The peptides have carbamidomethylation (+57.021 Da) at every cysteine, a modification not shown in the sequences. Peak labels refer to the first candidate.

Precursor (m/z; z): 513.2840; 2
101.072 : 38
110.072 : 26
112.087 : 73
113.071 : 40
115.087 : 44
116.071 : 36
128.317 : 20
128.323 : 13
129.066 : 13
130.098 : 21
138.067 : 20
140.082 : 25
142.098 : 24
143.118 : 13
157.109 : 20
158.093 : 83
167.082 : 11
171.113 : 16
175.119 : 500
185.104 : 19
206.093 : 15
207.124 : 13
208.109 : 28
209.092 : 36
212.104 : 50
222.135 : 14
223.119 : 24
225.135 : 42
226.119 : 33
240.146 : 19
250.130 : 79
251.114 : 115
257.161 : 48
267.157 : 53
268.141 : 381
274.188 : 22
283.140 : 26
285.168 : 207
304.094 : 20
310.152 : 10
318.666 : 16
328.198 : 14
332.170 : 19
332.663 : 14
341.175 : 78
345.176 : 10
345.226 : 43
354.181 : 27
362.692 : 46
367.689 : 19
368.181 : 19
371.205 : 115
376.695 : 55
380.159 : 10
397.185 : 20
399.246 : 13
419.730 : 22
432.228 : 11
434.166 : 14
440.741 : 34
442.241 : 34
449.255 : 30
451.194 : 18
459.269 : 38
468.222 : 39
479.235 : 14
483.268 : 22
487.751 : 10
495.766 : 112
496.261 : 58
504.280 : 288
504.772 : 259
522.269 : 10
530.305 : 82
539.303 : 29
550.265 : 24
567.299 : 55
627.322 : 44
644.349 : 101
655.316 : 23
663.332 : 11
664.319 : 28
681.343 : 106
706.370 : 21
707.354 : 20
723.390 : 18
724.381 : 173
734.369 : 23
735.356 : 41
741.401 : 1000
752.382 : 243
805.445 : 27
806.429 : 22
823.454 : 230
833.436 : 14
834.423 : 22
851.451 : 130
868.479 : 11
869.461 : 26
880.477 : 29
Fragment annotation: 101.072 a1, 112.087 Imm-R-17, 143.118 int AV-28, 157.109 y1-18, 158.093 y1-17, 171.113 int AV, 175.119 y1, 212.104 int PN, 257.161 y2-17, 267.157 b2-18, 268.141 b2-17, 274.188 y2, 283.140 int PNA, 285.168 b2, 328.198 y3-17, 332.170 b6-18^2, 332.663 b6-17^2, 341.175 b6^2, 345.226 y3, 362.692 y7-17^2, 367.689 b7-18^2, 368.181 b7-17^2, 371.205 y7^2, 376.695 b7^2, 397.185 int PNAN, 440.741 y8-17^2, 442.241 y4-17, 449.255 y8^2, 459.269 y4, 468.222 int PNANA, 479.235 b4-17, 496.261 b4, 504.280 parent-18^2, 504.772 parent-17^2, 530.305 y5, 539.303 a5, 567.299 b5, 627.322 y6-17, 644.349 y6, 663.332 b6-18, 664.319 b6-17, 681.343 b6, 724.381 y7-17, 734.369 b7-18, 735.356 b7-17, 741.401 y7, 752.382 b7, 823.454 a8, 833.436 b8-18, 834.423 b8-17, 851.451 b8, 880.477 y8-17
Sequence: QRPNANAVR
Assignment confidence: very high
Close rivals: none
Formula: C41H72N18O13
Calculated monoisotopic mass: 1024.5526 Da
Mass error: +0.8 ppm
Intensity explained: 80%
Protein: Histone deacetylase 4 (HDAC4, P56524)
Protein's organism: Homo sapiens
Measured neutral mass: 1024.553 Da
Peptide ends: one end was not made by the enzyme
Residues the ladder does not order: none

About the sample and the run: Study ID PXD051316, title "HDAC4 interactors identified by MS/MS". Taxonomy: Homo sapiens. The sample: strain: SK-LMS-1; material: cell lysate; genotype: HDAC4-GFP expression; treatment: HDAC4-GFP pull-down (GFP-Trap beads); extract: immunoprecipitate, in-gel trypsin digest; method: nano LC-MS/MS, Top20 data-dependent acquisition. The proteins underwent trypsin digestion. Precursors were fragmented using HCD.